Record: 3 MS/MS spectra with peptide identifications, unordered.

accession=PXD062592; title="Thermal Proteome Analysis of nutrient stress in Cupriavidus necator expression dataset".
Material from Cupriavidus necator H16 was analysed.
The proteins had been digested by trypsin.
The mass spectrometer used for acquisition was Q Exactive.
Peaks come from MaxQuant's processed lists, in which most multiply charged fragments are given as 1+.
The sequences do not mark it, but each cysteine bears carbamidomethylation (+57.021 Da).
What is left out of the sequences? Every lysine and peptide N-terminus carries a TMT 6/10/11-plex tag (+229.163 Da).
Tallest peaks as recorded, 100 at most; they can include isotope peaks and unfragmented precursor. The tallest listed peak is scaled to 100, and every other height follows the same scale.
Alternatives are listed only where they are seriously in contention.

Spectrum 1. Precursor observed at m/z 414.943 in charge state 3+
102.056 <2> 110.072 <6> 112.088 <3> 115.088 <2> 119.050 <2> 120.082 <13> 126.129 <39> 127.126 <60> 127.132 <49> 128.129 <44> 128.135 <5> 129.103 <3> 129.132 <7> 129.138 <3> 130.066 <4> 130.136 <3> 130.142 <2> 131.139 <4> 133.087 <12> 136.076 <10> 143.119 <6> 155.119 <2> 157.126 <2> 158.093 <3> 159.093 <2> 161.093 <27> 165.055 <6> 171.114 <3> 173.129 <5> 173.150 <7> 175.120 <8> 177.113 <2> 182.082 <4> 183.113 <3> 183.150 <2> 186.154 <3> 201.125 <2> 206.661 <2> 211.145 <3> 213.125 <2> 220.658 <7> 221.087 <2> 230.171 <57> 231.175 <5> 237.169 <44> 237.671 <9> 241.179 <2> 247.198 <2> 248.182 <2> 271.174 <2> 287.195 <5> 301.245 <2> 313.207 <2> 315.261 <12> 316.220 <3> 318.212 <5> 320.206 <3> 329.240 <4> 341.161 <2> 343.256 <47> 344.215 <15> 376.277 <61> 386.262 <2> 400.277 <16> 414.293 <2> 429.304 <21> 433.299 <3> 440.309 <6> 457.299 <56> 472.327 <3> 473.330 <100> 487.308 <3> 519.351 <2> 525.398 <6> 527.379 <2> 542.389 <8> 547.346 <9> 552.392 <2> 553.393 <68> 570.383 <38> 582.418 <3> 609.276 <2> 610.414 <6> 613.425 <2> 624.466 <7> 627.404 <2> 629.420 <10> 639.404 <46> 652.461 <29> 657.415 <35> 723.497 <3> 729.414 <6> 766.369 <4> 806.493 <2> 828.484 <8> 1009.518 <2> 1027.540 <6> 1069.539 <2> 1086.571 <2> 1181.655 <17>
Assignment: GGLLSLPK
ID confidence: almost certain, 99%
Protein match: Electron transfer flavoprotein-ubiquinone oxidoreductase (fixC, Q0KC07); Precursor neutral mass: 1241.807 Da; Peptide ends: one end was not made by the enzyme
Fragment ions:
126.129 reporter
127.126 reporter
127.132 reporter
128.129 reporter
128.135 reporter
129.132 reporter
129.138 reporter
130.136 reporter
130.142 reporter
131.139 reporter
143.119 internal GL-CO
171.114 internal GL
173.129 internal LS-CO
183.113 internal LS-H2O
183.150 internal LP-CO
201.125 internal LS
211.145 internal LP
230.171 tag ion
231.175 tag ion 13C
237.169 y2++
237.671 y2++ 13C
287.195 b1
316.220 a2
344.215 b2
376.277 y1
429.304 a3
457.299 b3
473.330 y2
542.389 a4
570.383 b4
629.420 a5
639.404 b5-H2O
657.415 b5

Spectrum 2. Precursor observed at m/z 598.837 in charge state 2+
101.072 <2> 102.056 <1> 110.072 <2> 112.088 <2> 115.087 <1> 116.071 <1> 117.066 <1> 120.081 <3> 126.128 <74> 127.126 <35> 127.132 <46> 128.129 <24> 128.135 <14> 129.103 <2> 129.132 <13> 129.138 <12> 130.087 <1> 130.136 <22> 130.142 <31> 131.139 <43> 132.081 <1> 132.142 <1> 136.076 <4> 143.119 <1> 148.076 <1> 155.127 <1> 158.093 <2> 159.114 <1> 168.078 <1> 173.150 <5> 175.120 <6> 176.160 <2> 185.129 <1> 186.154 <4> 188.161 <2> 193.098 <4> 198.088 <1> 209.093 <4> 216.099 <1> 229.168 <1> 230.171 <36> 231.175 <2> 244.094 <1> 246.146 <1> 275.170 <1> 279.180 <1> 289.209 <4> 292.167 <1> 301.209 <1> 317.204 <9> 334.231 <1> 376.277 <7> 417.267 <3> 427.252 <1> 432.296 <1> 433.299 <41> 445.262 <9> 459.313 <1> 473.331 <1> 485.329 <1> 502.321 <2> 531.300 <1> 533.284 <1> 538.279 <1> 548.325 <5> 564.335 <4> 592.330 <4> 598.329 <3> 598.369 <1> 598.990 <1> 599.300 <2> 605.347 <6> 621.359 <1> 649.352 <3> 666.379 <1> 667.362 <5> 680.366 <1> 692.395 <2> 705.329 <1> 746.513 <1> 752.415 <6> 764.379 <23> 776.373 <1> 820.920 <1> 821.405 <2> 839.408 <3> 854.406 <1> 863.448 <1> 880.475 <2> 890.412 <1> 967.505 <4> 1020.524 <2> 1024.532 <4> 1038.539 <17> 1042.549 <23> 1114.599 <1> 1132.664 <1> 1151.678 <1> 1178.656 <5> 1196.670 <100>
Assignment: SQFGN[Deamidated]GK
ID confidence: almost certain, 99%
Protein match: peptidylprolyl isomerase (H16_A1514, Q0KBH5); Precursor neutral mass: 1195.659 Da
Fragment ions:
101.072 imm. Q
120.081 imm. F
126.128 reporter
127.126 reporter
127.132 reporter
128.129 reporter
128.135 reporter
129.132 reporter
129.138 reporter
130.136 reporter
130.142 reporter
131.139 reporter
132.142 reporter 13C
230.171 tag ion
231.175 tag ion 13C
289.209 a1
317.204 b1
376.277 y1
417.267 a2
427.252 b2-H2O
433.299 y2
445.262 b2
531.300 y3-NH3
548.325 y3
564.335 a3
592.330 b3
605.347 y4
621.359 a4
649.352 b4
752.415 y5
764.379 b5
821.405 b6
863.448 y6-NH3
880.475 y6
1196.670 precursor

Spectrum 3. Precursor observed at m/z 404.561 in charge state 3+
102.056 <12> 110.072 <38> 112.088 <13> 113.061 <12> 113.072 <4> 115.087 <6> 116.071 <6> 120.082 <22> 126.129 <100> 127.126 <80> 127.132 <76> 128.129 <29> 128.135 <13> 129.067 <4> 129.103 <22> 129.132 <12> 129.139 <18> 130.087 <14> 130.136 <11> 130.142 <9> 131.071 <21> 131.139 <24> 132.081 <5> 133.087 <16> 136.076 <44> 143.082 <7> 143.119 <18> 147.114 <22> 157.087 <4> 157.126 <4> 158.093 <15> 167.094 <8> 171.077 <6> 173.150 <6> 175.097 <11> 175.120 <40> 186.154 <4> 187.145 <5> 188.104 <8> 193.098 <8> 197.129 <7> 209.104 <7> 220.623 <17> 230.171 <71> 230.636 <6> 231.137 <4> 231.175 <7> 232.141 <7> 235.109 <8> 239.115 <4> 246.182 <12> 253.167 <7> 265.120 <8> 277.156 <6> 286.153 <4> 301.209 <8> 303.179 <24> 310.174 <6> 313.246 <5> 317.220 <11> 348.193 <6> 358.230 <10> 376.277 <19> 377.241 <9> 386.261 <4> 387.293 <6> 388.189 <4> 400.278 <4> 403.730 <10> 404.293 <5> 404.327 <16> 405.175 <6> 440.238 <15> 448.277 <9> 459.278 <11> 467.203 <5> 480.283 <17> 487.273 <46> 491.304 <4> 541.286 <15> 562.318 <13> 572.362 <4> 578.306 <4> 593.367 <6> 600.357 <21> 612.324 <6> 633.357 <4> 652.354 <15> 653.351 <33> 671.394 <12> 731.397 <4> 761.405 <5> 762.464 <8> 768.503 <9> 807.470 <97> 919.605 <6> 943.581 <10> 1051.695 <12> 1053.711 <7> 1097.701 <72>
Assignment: AGELATHAGR
ID confidence: almost certain, 99%
Protein match: Metalloprotease TldD (tldD, Q0KCK6); Precursor neutral mass: 1210.661 Da; Peptide ends: one end was not made by the enzyme
Fragment ions:
102.056 imm. E
110.072 imm. H
112.088 imm. R-NH3
126.129 reporter
127.126 reporter
127.132 reporter
128.129 reporter
128.135 reporter
129.132 reporter
129.139 reporter
130.136 reporter
130.142 reporter
131.139 reporter
158.093 y1-NH3
175.120 y1
220.623 y4++
230.171 tag ion
231.175 tag ion 13C
232.141 y2
286.153 y3-NH3
301.209 b1
303.179 y3
358.230 b2
440.238 y4
459.278 a3
487.273 b3
541.286 y5
572.362 a4
600.357 b4
612.324 y6
671.394 b5